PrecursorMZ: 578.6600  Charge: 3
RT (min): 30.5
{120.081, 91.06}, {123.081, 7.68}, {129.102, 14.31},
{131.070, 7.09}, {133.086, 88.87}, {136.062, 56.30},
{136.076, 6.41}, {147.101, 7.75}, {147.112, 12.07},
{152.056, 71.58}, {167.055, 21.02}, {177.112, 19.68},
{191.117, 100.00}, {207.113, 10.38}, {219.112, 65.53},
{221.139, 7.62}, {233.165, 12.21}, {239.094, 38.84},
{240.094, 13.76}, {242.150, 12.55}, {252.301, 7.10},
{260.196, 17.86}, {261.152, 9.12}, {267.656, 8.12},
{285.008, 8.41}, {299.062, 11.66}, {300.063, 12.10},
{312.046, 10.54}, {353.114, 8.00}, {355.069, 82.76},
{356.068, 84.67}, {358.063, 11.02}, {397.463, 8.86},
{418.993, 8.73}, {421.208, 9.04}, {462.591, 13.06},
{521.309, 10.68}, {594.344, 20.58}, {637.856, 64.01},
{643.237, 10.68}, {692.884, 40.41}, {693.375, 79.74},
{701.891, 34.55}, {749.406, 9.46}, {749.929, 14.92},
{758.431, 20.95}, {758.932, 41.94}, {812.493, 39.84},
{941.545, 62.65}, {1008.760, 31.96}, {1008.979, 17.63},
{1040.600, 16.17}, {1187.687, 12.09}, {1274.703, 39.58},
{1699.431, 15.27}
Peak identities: 120.081 imm(F) | 129.102 y1-H2O | 147.112 y1 | 191.117 a2 | 219.112 b2 | 242.150 IQ internal | 260.196 y2 | 594.344 y10 2+ | 637.856 y11 2+ | 692.884 y12-H2O 2+ | 693.375 y12-NH3 2+ | 701.891 y12 2+ | 749.929 y13-NH3 2+ | 758.431 y13 2+ | 812.493 y7 | 941.545 y8 | 1040.600 y9 | 1187.687 y10 | 1274.703 y11
Sequence: AFIQSFVEGLRPELK, confident
Mods: none; Precursor error: +4.0 ppm; Intensity explained: 49%; Bonds covered: 9 of 14; Species: Caulobacter vibrioides; Precursor neutral mass: 1732.958 Da

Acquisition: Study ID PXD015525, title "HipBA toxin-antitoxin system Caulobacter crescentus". The biological source of the sample is Caulobacter vibrioides NA1000. Conditions of this sample: strain: NA1000; material: cells; genotype: wild type; time: exponential phase; medium: PYE; extract: SCX fraction, IMAC phosphopeptide enrichment. Proteins were subjected to digestion with trypsin. Acquisition: HCD on Q Exactive.